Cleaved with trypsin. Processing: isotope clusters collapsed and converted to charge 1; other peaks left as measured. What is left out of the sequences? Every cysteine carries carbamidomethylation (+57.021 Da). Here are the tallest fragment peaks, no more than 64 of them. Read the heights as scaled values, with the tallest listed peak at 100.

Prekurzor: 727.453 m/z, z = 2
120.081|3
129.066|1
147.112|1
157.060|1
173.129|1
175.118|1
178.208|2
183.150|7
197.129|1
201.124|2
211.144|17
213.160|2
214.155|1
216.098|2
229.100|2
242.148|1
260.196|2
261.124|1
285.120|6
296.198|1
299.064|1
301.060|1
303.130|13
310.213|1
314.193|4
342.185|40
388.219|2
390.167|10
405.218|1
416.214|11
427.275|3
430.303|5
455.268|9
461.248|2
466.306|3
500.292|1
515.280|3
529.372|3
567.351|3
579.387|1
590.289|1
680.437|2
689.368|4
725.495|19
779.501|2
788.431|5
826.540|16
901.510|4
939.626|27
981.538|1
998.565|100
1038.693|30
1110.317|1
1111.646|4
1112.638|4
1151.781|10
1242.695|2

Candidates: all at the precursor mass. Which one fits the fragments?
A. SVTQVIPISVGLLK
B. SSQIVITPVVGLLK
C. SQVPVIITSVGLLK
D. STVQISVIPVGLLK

Candidate B. b and y ions matched to peaks: 9 for A, 12 for B, 5 for C and 6 for D.

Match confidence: 99%
Peak annotations:
y1 147.112
y2 260.196
y4 430.303
y5 529.372
y7 725.495
y8 826.540
y9 939.626
y10 1038.693
y11 1151.781
b3 303.130
b4 416.214
b5 515.280
b2-H2O 157.060
b3-H2O 285.120
a4 388.219
PVV internal 296.198
PVVGL internal 466.306
PVVGLL internal 579.387